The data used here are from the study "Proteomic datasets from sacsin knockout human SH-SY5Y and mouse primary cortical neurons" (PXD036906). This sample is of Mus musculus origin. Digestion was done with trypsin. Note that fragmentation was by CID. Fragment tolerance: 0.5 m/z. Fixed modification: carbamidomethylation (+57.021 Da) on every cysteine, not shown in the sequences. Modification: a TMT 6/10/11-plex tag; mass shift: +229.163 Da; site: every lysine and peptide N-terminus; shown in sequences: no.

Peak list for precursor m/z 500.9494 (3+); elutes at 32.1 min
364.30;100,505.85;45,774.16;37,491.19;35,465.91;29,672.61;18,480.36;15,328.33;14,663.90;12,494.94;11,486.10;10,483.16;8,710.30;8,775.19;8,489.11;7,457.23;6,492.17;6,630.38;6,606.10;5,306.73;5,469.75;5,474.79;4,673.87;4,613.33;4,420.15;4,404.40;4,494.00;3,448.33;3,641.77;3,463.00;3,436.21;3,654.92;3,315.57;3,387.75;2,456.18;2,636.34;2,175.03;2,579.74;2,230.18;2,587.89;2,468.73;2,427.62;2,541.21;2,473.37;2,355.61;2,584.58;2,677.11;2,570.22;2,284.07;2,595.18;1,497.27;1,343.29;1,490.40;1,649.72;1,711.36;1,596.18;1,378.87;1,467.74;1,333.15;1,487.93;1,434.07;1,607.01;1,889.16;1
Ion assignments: 175.03: y1; 420.15: y4; 491.19: y5; 606.10: y6; 774.16: y8; 387.75: y8++; 579.74: y11++; 456.18: b2; 306.73: b3++; 364.30: b4++; 448.33: b6++; 505.85: b7++; 613.33: b10++; 663.90: b11++; 710.30: b4-NH3; 494.94: prec-H2O+++; 492.17: y5 M+1; 607.01: y6 M+1; 711.36: b4-NH3 M+1; 775.19: y8 M+1
Sequence: LLRDPADASGTR
Certainty: 99%
Mods: only the fixed ones; Molecular formula: C60[13C]4H110N19[15N]O21; Precursor mass error: +0.3 ppm; Share of listed intensity explained: 61%; Bond coverage: 9 of 11; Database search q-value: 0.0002; From protein: Secretogranin-1 (Chgb, P16014)